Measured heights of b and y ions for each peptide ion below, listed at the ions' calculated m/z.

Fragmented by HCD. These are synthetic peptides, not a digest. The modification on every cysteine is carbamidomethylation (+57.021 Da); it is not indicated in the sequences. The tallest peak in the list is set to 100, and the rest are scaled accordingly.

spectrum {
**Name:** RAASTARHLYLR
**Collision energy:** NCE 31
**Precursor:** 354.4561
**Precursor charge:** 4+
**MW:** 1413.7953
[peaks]
[175.119,53] "y1"
[226.137,1] "y3 2+"
[228.146,42] "b2"
[282.679,3] "y4 2+"
[284.491,7] "b8 3+"
[288.203,58] "y2"
[299.183,47] "b3"
[310.187,3] "y7 3+"
[343.870,2] "y8 3+"
[351.208,7] "y5 2+"
[357.704,80] "b7 2+"
[372.881,5] "y9 3+"
[386.215,22] "b4"
[420.239,1] "y11 3+"
[426.233,64] "b8 2+"
[429.259,10] "y6 2+"
[451.266,100] "y3"
[464.777,58] "y7 2+"
[482.775,14] "b9 2+"
[487.262,6] "b5"
[515.301,43] "y8 2+"
[558.299,8] "b6"
[558.817,24] "y9 2+"
[564.350,24] "y4"
[594.336,3] "y10 2+"
[629.854,3] "y11 2+"
[701.409,12] "y5"
[714.401,12] "b7"
}

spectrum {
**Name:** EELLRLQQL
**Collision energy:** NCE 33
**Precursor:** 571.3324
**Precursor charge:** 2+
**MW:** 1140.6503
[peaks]
[132.102,24] "y1"
[259.092,66] "b2"
[260.160,22] "y2"
[372.177,14] "b3"
[388.219,2] "y3"
[641.362,37] "b5"
[657.404,60] "y5"
[754.446,29] "b6"
[770.488,82] "y6"
[882.504,67] "b7"
[883.572,100] "y7"
[1010.563,15] "b8"
[1012.615,9] "y8"
}

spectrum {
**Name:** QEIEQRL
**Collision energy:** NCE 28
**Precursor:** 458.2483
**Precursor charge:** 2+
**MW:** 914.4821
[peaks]
[132.102,14] "y1"
[258.108,16] "b2"
[288.203,17] "y2"
[329.698,11] "y5 2+"
[371.193,4] "b3"
[392.701,35] "b6 2+"
[416.262,61] "y3"
[545.304,100] "y4"
[658.388,70] "y5"
[787.431,12] "y6"
}